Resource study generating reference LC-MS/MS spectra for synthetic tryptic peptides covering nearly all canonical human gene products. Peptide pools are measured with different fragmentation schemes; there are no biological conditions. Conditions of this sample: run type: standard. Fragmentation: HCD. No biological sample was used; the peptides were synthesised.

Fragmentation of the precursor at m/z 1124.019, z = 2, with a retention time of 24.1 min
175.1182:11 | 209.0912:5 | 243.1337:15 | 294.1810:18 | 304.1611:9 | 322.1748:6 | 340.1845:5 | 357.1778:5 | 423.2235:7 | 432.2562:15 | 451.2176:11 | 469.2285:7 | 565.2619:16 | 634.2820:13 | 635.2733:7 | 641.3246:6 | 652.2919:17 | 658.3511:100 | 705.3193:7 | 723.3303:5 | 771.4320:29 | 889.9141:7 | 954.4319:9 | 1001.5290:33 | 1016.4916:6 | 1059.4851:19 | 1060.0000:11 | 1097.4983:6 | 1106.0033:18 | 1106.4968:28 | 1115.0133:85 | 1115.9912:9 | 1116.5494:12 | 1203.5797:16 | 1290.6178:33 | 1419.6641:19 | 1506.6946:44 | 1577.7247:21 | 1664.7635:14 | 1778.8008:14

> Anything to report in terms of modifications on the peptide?
The answer is no.

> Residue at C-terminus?
The residue is arginine (R).

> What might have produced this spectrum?
EPLENSASESSDTELPEKER
Match confidence: confident

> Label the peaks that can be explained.
* 175.1182 = y1
* 209.0912 = b2-H2O
* 243.1337 = LE internal
* 304.1611 = y2
* 322.1748 = b3-H2O
* 340.1845 = b3
* 357.1778 = LEN internal
* 432.2562 = y3
* 451.2176 = b4-H2O
* 469.2285 = b4
* 565.2619 = b5-H2O
* 641.3246 = y5-NH3
* 652.2919 = b6-H2O
* 658.3511 = y5
* 723.3303 = b7-H2O
* 771.4320 = y6
* 889.9141 = y16++
* 954.4319 = y17++
* 1001.5290 = y8
* 1059.4851 = y19++
* 1115.0133 = parent-H2O++
* 1116.5494 = y9
* 1203.5797 = y10
* 1290.6178 = y11
* 1419.6641 = y12
* 1506.6946 = y13
* 1577.7247 = y14
* 1664.7635 = y15
* 1778.8008 = y16

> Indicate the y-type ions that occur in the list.
y1, y2, y3, y5, y6, y8, y9, y10, y11, y12, y13, y14, y15, y16, y17 and y19.

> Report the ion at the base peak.
m/z 658.3511 is assigned as y5, that is, the last 5 residues (PEKER), charge 1+.

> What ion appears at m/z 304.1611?
The signal at m/z 304.1611 corresponds to y2, namely the last 2 residues (ER), charge 1+.